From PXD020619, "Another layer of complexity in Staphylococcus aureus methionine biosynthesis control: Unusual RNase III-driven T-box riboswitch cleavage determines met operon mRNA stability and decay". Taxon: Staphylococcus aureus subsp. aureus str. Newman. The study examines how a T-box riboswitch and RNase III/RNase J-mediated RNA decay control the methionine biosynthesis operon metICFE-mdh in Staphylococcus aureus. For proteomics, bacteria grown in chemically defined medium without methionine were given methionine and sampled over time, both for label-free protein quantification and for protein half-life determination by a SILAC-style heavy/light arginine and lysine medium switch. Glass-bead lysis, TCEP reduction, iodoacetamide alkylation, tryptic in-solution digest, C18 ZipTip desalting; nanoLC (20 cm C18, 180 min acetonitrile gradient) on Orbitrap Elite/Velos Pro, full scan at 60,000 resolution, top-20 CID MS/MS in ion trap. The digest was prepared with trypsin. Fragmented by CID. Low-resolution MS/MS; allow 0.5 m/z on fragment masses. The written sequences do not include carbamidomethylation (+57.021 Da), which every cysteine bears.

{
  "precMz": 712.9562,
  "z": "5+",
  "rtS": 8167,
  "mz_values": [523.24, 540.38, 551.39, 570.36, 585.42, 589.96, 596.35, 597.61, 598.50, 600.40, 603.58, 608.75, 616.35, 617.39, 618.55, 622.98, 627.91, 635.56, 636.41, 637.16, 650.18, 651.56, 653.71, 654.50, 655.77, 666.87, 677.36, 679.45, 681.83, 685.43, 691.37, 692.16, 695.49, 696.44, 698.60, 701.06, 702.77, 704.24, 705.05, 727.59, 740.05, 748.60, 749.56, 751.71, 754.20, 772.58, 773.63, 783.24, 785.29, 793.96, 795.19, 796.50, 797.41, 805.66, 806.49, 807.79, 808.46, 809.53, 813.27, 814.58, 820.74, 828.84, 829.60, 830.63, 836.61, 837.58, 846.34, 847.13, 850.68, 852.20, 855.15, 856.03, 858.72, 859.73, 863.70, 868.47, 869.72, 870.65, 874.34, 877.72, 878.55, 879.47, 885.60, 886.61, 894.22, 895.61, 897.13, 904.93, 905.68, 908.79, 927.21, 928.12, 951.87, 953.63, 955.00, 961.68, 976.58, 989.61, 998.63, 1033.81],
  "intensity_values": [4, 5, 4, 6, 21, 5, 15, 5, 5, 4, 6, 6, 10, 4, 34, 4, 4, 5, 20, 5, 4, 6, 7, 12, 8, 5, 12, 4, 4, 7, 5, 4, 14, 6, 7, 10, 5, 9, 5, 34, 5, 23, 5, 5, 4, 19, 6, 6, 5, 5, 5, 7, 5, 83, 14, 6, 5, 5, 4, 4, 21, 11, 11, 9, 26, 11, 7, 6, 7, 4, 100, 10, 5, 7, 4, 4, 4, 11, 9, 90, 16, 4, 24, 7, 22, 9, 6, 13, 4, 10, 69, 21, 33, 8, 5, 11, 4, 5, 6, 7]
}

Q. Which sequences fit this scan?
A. YQNKRPDYIGAFWNVVNWEKVDELYNATK
Confidence: 0.99

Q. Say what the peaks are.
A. y_5+ (596.35); b_10++ or b_15+++ (618.55); b_12++ (727.59); y_12++ (748.60); y_13++ (805.66); y_14++ (855.15); b_14++ (877.72); y_15++ (904.93); b_15++ (927.21); b_23+++ or y_24-H2O+++ (951.87); y_8+ (953.63); y_16++ (961.68)

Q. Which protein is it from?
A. Superoxide dismutase [Mn/Fe] 1 (sodA, P0A0J1), residues 171 to 199.

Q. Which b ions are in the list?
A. b12, b14 and b15.